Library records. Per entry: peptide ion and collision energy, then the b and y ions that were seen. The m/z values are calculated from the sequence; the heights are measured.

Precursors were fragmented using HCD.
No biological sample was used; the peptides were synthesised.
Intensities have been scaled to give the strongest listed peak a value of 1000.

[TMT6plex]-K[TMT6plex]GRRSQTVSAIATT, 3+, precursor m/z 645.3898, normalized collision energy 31
Mz:120.066 y:282 id:y1
Mz:221.113 y:507 id:y2
Mz:292.150 y:42 id:y3
Mz:478.830 y:42 id:b4 2+
Mz:765.467 y:366 id:b10 2+
Mz:822.009 y:563 id:b11 2+
Mz:857.528 y:1000 id:b12 2+
Mz:908.052 y:225 id:b13 2+

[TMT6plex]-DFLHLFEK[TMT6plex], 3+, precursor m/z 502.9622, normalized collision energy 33
Mz:326.697 y:10 id:y3 2+
Mz:345.197 y:50 id:b1
Mz:371.708 y:840 id:b4 2+
Mz:376.276 y:200 id:y1
Mz:428.250 y:150 id:b5 2+
Mz:451.768 y:50 id:y5 2+
Mz:492.266 y:210 id:b2
Mz:501.784 y:30 id:b6 2+
Mz:505.318 y:380 id:y2
Mz:566.305 y:30 id:b7 2+
Mz:605.350 y:1000 id:b3
Mz:652.387 y:830 id:y3
Mz:742.409 y:200 id:b4
Mz:765.471 y:330 id:y4
Mz:855.493 y:10 id:b5
Mz:902.530 y:10 id:y5

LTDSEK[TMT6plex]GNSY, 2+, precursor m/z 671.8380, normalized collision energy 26
Mz:182.081 y:150 id:y1
Mz:215.139 y:350 id:b2
Mz:269.113 y:380 id:y2
Mz:537.785 y:360 id:b8 2+
Mz:581.301 y:650 id:b9 2+
Mz:615.296 y:210 id:y9 2+
Mz:797.435 y:470 id:y5
Mz:903.498 y:770 id:b6
Mz:926.478 y:280 id:y6
Mz:960.520 y:370 id:b7
Mz:1013.510 y:510 id:y7
Mz:1074.563 y:270 id:b8
Mz:1128.537 y:1000 id:y8

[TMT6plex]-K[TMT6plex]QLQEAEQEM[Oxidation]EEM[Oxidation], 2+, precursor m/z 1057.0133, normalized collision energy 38
Mz:166.053 y:460 id:y1
Mz:295.096 y:170 id:y2
Mz:424.138 y:30 id:y3
Mz:571.174 y:30 id:y4
Mz:578.858 y:530 id:b6 2+
Mz:587.428 y:480 id:b1
Mz:643.379 y:1000 id:b7 2+
Mz:707.409 y:910 id:b8 2+
Mz:715.487 y:380 id:b2
Mz:771.930 y:890 id:b9 2+
Mz:828.571 y:230 id:b3
Mz:845.448 y:80 id:b10 2+
Mz:909.969 y:50 id:b11 2+
Mz:956.629 y:280 id:b4
Mz:974.490 y:20 id:b12 2+
Mz:1085.672 y:370 id:b5
Mz:1156.709 y:240 id:b6
Mz:1285.752 y:250 id:b7
Mz:1413.810 y:130 id:b8
Mz:1542.853 y:70 id:b9

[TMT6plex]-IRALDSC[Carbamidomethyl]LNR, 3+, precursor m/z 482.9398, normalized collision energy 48
Mz:175.119 y:1000 id:y1
Mz:250.181 y:410 id:b2 2+
Mz:285.700 y:130 id:b3 2+
Mz:289.162 y:260 id:y2
Mz:342.242 y:80 id:b4 2+
Mz:343.254 y:420 id:b1
Mz:399.755 y:860 id:b5 2+
Mz:402.246 y:270 id:y3
Mz:443.271 y:150 id:b6 2+
Mz:499.355 y:60 id:b2
Mz:523.287 y:30 id:b7 2+
Mz:562.277 y:130 id:y4
Mz:570.393 y:60 id:b3
Mz:649.309 y:430 id:y5
Mz:683.477 y:30 id:b4
Mz:764.336 y:120 id:y6
Mz:798.503 y:80 id:b5
Mz:885.536 y:30 id:b6
Mz:948.457 y:40 id:y8

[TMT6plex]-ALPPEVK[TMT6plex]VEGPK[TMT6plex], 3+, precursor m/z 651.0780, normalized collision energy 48
Mz:301.207 y:1000 id:b1
Mz:376.276 y:100 id:y1
Mz:414.291 y:370 id:b2
Mz:473.328 y:130 id:y2
Mz:511.344 y:20 id:b3
Mz:530.350 y:200 id:y3
Mz:558.363 y:20 id:y6 2+
Mz:597.387 y:20 id:b7 2+
Mz:607.897 y:20 id:y7 2+
Mz:659.393 y:100 id:y4
Mz:720.945 y:30 id:y9 2+
Mz:737.440 y:40 id:b5
Mz:758.461 y:60 id:y5
Mz:769.471 y:20 id:y10 2+
Mz:1115.719 y:10 id:y6

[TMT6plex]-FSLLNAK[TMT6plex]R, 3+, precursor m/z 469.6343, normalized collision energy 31
Mz:175.119 y:600 id:y1
Mz:302.211 y:67 id:y3 2+
Mz:377.239 y:133 id:b1
Mz:464.271 y:400 id:b2
Mz:472.316 y:67 id:y6 2+
Mz:515.832 y:333 id:y7 2+
Mz:577.355 y:933 id:b3
Mz:616.892 y:1000 id:b7 2+
Mz:690.439 y:400 id:b4
Mz:804.482 y:133 id:b5

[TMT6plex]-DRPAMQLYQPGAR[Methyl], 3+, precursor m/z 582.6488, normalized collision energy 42
Mz:189.135 y:1000 id:y1
Mz:207.627 y:60 id:y4 2+
Mz:251.153 y:100 id:b2 2+
Mz:260.172 y:40 id:y2
Mz:299.679 y:20 id:b3 2+
Mz:317.193 y:170 id:y3
Mz:335.198 y:70 id:b4 2+
Mz:345.197 y:230 id:b1
Mz:400.718 y:120 id:b5 2+
Mz:409.730 y:60 id:y7 2+
Mz:414.246 y:940 id:y4
Mz:464.747 y:660 id:b6 2+
Mz:501.298 y:70 id:b2
Mz:521.289 y:520 id:b7 2+
Mz:542.305 y:240 id:y5
Mz:602.821 y:380 id:b8 2+
Mz:666.850 y:230 id:b9 2+
Mz:669.388 y:60 id:b4
Mz:701.375 y:120 id:y12 2+
Mz:705.368 y:420 id:y6
Mz:743.887 y:60 id:b11 2+
Mz:779.406 y:30 id:b12 2+
Mz:800.429 y:100 id:b5
Mz:818.452 y:180 id:y7
Mz:928.487 y:120 id:b6
Mz:946.510 y:70 id:y8
Mz:1041.571 y:80 id:b7
Mz:1077.551 y:40 id:y9
Mz:1148.588 y:40 id:y10
Mz:1204.635 y:60 id:b8
Mz:1245.641 y:70 id:y11
Mz:1332.693 y:20 id:b9

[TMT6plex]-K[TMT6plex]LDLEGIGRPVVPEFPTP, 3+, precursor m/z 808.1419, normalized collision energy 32
Mz:116.071 y:290 id:y1
Mz:217.118 y:50 id:y2
Mz:314.171 y:220 id:y3
Mz:408.273 y:230 id:b3 2+
Mz:461.239 y:40 id:y4
Mz:464.815 y:30 id:b4 2+
Mz:529.337 y:60 id:b5 2+
Mz:557.847 y:30 id:b6 2+
Mz:587.428 y:20 id:b1
Mz:614.389 y:30 id:b7 2+
Mz:687.335 y:30 id:y6
Mz:700.512 y:10 id:b2
Mz:720.951 y:50 id:b9 2+
Mz:769.477 y:40 id:b10 2+
Mz:815.539 y:80 id:b3
Mz:819.011 y:50 id:b11 2+
Mz:868.545 y:310 id:b12 2+
Mz:981.593 y:870 id:b14 2+
Mz:1055.127 y:1000 id:b15 2+
Mz:1057.666 y:30 id:b5
Mz:1103.654 y:20 id:b16 2+
Mz:1154.177 y:250 id:b17 2+
Mz:1365.753 y:20 id:y13
Mz:1607.879 y:10 id:y15

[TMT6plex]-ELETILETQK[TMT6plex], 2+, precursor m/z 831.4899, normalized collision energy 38
Mz:359.213 y:1000 id:b1
Mz:376.276 y:610 id:y1
Mz:472.297 y:420 id:b2
Mz:504.334 y:310 id:y2
Mz:601.339 y:680 id:b3
Mz:605.382 y:580 id:y3
Mz:702.387 y:680 id:b4
Mz:734.425 y:360 id:y4
Mz:815.471 y:480 id:b5
Mz:847.509 y:430 id:y5
Mz:928.555 y:310 id:b6
Mz:960.593 y:140 id:y6
Mz:1057.598 y:250 id:b7
Mz:1061.640 y:180 id:y7
Mz:1158.646 y:70 id:b8
Mz:1190.683 y:100 id:y8
Mz:1286.704 y:30 id:b9
Mz:1303.767 y:90 id:y9